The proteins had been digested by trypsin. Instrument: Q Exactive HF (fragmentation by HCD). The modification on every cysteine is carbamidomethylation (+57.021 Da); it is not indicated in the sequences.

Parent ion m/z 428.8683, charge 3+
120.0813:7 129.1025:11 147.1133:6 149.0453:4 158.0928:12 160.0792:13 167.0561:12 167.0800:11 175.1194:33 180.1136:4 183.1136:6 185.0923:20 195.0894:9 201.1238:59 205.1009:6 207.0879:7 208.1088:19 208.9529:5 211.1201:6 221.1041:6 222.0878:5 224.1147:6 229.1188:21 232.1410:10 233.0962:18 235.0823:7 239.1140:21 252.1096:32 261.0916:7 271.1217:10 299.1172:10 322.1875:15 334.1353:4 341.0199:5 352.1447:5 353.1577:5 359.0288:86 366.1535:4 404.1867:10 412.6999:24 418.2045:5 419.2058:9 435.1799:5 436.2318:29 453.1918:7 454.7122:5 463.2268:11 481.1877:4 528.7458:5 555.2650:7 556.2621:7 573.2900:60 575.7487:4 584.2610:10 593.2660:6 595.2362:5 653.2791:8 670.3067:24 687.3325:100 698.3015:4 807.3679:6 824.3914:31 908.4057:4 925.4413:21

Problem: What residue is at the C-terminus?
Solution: R, that is, arginine.

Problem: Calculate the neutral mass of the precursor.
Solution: Mass (neutral) 1283.583 Da, computed as (m/z − 1.00728) × 3.

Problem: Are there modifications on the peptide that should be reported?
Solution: No modifications to list.

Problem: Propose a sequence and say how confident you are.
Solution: VEMTHNHNFR [0.99]

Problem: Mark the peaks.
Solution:
y5: 687.33
y4: 573.29
a2: 201.12
y1: 175.12
internal HN: 252.11
y6: 824.39
y3: 436.23
y6^2: 412.70
y5-NH3: 670.31
internal TH: 239.11
b2: 229.12
y7: 925.44
internal MT: 233.10
y2: 322.19
y1-NH3: 158.09
y7^2: 463.23
y6-NH3^2: 404.19
y9-H2O^2: 584.26
y3-NH3: 419.21
y4-NH3: 556.26
internal EM: 261.09
imm. F: 120.08
y9^2: 593.27
internal TH-CO: 211.12
internal MT-CO: 205.10
y6-NH3: 807.37
internal TH-H2O: 221.10
internal HN-CO: 224.11
internal THN: 353.16
y8^2: 528.75
y7-NH3^2: 454.71
y7-NH3: 908.41
internal NHN: 366.15

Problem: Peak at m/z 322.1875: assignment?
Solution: The m/z 322.1875 peak is y2, meaning the last 2 residues (FR), charge 1+.